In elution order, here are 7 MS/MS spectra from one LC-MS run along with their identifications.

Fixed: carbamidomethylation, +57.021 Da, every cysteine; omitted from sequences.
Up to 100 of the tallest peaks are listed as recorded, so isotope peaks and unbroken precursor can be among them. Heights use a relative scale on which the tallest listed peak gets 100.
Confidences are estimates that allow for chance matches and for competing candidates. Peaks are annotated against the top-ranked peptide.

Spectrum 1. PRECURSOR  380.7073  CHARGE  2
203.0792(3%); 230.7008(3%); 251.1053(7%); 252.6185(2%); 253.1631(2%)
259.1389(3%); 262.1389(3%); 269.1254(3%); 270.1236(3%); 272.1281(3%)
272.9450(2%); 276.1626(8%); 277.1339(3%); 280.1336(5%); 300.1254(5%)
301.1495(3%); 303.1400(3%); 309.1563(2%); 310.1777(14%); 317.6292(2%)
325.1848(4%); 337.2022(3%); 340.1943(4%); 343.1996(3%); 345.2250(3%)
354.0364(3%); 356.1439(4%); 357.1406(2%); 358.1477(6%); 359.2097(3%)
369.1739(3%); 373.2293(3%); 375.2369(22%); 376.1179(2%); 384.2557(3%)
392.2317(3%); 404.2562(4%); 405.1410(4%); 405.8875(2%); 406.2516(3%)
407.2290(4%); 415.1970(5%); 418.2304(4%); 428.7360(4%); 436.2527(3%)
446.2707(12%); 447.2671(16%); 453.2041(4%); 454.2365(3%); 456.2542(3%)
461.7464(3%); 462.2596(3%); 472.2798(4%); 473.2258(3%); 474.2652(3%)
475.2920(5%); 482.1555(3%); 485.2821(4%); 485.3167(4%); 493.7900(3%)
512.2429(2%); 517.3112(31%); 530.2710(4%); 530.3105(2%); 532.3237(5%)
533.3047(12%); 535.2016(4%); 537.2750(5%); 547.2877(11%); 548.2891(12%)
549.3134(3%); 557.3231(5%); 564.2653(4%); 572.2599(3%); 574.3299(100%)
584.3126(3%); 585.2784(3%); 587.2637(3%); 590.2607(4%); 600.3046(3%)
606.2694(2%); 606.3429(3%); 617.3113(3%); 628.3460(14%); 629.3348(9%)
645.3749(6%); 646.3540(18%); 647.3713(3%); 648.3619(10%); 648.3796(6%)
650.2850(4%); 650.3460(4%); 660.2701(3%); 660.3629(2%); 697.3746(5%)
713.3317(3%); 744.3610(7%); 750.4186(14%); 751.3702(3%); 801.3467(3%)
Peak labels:
276.1626: y2
375.2369: y3
446.2707: y4
517.3112: y5
574.3299: y6
259.1389: y2-NH3
343.1996: int. AAVT
Best match: WGAAVTR (0.98)
Modified residues: none; Formula: C34H53N11O9; Theoretical neutral mass: 759.4028 Da; Backbone bonds with an ion: 5 of 6; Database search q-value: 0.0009; Source protein: 3-keto-steroid reductase erg27 (erg27, O74732); Stretches of unproven order: T6-R7

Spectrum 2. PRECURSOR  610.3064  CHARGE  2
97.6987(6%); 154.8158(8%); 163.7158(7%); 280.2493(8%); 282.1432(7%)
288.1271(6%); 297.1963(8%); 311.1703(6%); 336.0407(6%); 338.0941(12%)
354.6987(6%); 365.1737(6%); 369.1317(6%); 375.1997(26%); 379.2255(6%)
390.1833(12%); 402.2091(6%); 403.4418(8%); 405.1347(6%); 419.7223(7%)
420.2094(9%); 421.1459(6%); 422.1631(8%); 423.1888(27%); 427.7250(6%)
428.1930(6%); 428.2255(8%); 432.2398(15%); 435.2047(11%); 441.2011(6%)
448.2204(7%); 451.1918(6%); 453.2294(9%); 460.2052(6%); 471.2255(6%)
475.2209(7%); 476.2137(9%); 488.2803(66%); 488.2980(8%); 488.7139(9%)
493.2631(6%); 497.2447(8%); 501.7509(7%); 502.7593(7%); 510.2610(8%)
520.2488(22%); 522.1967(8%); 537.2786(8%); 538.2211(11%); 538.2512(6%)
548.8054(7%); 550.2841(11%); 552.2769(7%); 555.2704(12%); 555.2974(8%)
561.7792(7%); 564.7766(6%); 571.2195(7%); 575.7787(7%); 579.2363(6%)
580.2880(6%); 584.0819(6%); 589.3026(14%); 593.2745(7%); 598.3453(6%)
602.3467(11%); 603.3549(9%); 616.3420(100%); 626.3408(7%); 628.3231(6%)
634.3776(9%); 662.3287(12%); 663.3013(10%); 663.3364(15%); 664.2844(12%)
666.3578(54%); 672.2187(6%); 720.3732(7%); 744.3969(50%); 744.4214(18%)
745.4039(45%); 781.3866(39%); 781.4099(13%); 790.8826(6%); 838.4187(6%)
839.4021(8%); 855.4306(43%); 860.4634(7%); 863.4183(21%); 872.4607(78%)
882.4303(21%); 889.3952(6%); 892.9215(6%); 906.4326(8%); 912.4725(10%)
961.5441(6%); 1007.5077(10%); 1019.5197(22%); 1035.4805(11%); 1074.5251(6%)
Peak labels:
375.1997: y3
488.2803: y4
616.3420: y5
744.3969: y6
872.4607: y7
1019.5197: y8
510.2610: y8++
476.2137: b4
855.4306: y7-NH3
427.7250: y7-H2O++
428.2255: y7-NH3++
501.7509: y8-NH3++
537.2786: y9-NH3++
448.2204: a4
745.4039: y6 isotope
Best match: EAFQQQLAER (0.99)
Modified residues: none; Formula: C52H82N16O18; Theoretical neutral mass: 1218.5993 Da; Backbone bonds with an ion: 6 of 9; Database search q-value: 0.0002; Source protein: ABC1 family protein C10F6.14c (SPAC10F6.14c, O42653); Stretches of unproven order: E1-A2, A8-R10

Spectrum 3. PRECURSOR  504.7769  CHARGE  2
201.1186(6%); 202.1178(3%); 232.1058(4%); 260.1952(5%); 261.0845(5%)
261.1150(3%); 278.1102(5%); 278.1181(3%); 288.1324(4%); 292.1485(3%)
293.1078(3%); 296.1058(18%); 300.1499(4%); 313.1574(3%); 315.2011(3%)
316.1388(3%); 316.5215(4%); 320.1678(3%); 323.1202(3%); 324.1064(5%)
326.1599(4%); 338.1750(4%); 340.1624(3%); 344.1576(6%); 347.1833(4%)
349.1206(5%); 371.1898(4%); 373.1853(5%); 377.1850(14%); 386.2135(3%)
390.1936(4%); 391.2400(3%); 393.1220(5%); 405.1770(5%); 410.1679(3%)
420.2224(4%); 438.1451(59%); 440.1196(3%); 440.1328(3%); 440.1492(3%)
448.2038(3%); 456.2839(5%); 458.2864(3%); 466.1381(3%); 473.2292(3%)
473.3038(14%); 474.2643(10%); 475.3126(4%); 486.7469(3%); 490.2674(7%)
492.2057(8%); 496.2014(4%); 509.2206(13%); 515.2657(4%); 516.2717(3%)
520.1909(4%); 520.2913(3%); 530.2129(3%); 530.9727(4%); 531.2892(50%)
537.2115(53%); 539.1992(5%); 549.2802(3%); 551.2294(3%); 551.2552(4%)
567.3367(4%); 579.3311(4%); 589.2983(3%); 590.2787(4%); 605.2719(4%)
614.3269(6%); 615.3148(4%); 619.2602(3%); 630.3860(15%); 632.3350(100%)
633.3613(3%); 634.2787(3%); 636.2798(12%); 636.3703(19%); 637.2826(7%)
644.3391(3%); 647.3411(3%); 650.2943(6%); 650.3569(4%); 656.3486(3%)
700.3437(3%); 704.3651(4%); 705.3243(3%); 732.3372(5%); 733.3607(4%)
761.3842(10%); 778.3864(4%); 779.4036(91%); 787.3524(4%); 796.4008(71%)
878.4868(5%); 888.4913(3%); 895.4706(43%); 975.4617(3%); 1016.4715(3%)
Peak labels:
260.1952: y2
473.3038: y4
636.3703: y5
796.4008: y6
895.4706: y7
373.1853: b3
650.2943: b5
456.2839: y4-NH3
390.1936: y6-NH3++
732.3372: b6-NH3
Best match: IVCYNVIK (0.99)
Modified residues: only the fixed ones; Formula: C46H77N11O12S; Theoretical neutral mass: 1007.5474 Da; Backbone bonds with an ion: 6 of 7; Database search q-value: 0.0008; Source protein: Protein OS-9 homolog (yos9, Q9UTC8); Stretches of unproven order: I7-K8

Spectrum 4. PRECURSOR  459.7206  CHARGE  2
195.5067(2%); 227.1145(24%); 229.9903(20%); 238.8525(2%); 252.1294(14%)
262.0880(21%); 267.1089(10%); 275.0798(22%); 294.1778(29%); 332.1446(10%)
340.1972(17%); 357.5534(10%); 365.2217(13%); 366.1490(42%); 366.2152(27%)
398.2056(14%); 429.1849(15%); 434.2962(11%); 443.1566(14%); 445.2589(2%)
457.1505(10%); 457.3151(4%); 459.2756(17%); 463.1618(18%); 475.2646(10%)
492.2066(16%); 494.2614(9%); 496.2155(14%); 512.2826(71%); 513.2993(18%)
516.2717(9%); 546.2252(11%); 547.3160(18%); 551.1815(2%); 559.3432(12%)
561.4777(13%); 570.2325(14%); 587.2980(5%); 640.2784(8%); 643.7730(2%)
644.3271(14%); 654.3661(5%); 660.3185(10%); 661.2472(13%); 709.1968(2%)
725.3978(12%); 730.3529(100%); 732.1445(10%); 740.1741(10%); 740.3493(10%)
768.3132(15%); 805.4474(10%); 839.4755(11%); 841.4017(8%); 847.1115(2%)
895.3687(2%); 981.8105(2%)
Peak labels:
294.1778: y2
365.2217: y3
512.2826: y4
730.3529: y6
366.1490: int. SMF
Best match: STSMFAFK (0.95)
Modified residues: none; Formula: C42H63N9O12S; Theoretical neutral mass: 917.4317 Da; Backbone bonds with an ion: 4 of 7; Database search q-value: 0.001; Source protein: Protoporphyrinogen oxidase (hem14, Q10062); Stretches of unproven order: S1-T2, S3-M4, F7-K8

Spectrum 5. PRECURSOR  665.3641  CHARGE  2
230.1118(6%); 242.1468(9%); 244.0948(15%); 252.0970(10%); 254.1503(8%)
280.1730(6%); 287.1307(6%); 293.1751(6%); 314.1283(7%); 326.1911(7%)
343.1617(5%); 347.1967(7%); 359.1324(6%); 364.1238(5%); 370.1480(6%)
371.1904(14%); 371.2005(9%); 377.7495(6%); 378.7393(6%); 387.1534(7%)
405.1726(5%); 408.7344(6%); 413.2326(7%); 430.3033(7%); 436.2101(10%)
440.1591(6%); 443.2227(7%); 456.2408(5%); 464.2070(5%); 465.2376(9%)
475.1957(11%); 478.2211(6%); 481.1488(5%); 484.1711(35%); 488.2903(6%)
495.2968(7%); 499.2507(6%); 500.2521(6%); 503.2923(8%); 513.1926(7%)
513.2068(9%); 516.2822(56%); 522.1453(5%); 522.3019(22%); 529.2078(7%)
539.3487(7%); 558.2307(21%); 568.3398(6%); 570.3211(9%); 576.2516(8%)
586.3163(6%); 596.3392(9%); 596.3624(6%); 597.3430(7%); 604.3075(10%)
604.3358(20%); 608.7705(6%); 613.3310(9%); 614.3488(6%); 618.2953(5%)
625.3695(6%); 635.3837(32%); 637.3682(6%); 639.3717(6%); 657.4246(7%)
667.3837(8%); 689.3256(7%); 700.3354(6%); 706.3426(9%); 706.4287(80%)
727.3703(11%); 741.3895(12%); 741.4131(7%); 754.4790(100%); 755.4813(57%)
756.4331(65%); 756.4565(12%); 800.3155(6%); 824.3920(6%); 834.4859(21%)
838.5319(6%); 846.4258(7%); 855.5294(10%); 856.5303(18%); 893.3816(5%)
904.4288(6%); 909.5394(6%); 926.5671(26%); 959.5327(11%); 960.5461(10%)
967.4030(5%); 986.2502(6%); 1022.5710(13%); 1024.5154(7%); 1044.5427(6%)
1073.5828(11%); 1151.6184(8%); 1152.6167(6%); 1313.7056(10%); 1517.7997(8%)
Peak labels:
430.3033: y4
657.4246: y6
754.4790: y7
377.7495: y7++
855.5294: y8
926.5671: y9
475.1957: b5
576.2516: b6
909.5394: y9-NH3
558.2307: b6-H2O
755.4813: y7 isotope
Best match: GMTNATPNIGLIK (0.90)
Modified residues: none; Formula: C57H100N16O18S; Theoretical neutral mass: 1328.7122 Da; Backbone bonds with an ion: 5 of 12; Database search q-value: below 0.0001; Source protein: Glutathione gamma-glutamylcysteinyltransferase (SPAC3H1.10, Q10075); Stretches of unproven order: G1-N4, N8-I9, G10-K13

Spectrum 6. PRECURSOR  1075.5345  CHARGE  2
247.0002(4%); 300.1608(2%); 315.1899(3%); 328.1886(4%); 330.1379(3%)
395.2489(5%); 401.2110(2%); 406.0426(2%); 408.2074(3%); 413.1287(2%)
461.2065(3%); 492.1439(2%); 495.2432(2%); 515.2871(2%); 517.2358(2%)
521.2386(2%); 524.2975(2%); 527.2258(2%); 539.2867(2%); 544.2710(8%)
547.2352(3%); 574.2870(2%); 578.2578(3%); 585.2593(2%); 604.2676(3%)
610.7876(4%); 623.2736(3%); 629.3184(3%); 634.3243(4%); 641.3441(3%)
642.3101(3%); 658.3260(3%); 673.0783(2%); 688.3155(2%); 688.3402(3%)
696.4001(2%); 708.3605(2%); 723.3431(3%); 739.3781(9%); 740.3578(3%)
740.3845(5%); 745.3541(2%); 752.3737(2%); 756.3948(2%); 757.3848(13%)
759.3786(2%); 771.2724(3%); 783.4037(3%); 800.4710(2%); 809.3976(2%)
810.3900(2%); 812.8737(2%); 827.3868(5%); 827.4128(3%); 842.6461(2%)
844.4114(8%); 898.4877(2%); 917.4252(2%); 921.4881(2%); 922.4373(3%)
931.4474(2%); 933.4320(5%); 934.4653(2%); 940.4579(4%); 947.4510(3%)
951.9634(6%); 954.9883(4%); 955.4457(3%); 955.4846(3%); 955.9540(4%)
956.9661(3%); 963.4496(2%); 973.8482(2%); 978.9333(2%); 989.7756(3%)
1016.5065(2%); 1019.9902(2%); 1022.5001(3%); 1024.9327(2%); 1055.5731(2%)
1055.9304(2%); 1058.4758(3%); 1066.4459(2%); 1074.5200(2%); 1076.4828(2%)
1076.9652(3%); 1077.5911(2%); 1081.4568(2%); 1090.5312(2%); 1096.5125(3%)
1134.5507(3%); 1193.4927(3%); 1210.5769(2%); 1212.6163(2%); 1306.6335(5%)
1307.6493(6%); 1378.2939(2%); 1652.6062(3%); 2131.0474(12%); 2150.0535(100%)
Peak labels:
521.2386: y4
634.3243: y5
933.4320: y8
1096.5125: y9
1306.6335: y11
544.2710: b5
658.3260: b6
757.3848: b7
844.4114: b8
688.3402: y6-NH3
739.3781: b7-H2O
740.3578: b7-NH3
827.3868: b8-NH3
2150.0535: precursor
740.3845: b7-H2O isotope
Best match: LQSQSNVSPIYNNALDCVK (0.99)
Modified residues: only the fixed ones; Formula: C91H148N26O32S; Theoretical neutral mass: 2149.0474 Da; Backbone bonds with an ion: 8 of 18; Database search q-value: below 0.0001; Source protein: Glutamate/glycine mitochondrial carrier ymc1 (ymc1, Q10248); Stretches of unproven order: L1-S5, P9-I10, N12-A14, D16-K19

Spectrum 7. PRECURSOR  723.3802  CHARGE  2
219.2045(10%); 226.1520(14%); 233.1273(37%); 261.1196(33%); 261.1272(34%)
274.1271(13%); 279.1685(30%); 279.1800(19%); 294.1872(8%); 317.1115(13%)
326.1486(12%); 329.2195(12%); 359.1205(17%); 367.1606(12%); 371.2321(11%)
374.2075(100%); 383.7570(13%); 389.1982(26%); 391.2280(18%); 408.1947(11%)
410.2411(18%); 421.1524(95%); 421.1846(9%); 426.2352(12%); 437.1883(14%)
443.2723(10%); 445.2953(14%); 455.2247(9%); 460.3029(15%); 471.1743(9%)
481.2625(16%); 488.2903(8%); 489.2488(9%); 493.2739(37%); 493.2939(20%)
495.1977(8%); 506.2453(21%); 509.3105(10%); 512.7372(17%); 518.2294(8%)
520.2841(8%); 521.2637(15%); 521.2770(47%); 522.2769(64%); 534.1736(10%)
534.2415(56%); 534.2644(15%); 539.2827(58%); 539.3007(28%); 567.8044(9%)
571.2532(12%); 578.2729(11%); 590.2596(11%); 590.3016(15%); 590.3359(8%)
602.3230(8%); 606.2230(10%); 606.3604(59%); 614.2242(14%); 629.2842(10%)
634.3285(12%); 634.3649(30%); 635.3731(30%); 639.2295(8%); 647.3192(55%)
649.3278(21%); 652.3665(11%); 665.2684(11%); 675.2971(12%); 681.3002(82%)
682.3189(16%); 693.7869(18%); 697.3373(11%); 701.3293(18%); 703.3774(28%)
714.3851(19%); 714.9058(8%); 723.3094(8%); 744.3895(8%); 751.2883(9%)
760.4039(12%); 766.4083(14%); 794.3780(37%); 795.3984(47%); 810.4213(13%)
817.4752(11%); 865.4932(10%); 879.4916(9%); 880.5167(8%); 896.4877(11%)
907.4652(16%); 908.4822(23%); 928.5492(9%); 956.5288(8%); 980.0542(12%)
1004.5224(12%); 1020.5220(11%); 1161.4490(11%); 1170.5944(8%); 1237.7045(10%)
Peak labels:
279.1685: y2
539.2827: y4
652.3665: y5
647.3192: b5
794.3780: b6
907.4652: b7
1004.5224: b8
Best match: ICPYLFIPYIF (0.99)
Modified residues: only the fixed ones; Formula: C75H104N12O15S; Theoretical neutral mass: 1444.7465 Da; Backbone bonds with an ion: 5 of 10; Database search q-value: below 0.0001; Source protein: Delta(24(24(1)))-sterol reductase (sts1, P36209); Stretches of unproven order: I1-L5, I10-F11

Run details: The sample was prepared from Schizosaccharomyces pombe 927. The study identifies translational activators (Cbp7, Cbp8) and partners controlling Cytb and Cox1 synthesis in fission yeast mitochondria. cMyc-tagged Cbp7, Mrh5 and Ppr4 were immunoprecipitated from mitochondrial extracts, with an untagged wild type as control, and co-purifying proteins were identified by LC-MS/MS. Conditions of this sample: material: mitochondria; extract: anti-cMyc immunoprecipitate. Protease: trypsin. Source instrument: timsTOF Pro.